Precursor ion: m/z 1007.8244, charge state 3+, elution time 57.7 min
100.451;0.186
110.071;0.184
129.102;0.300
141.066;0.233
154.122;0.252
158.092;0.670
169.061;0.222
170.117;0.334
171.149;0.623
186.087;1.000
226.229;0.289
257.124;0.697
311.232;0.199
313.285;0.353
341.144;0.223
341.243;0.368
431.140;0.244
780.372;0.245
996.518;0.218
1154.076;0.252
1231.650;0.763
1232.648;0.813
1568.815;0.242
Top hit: none found
Observed mass: 3020.451 Da

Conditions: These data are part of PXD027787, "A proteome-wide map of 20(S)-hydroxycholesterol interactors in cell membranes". Organism of origin: Mus musculus. Recorded for this sample: strain: NIH3T3; material: cell lysate; extract: biotinylated 20(S)-hydroxycholesterol probe pulldown. The proteins underwent trypsin digestion. Fragmentation | HCD.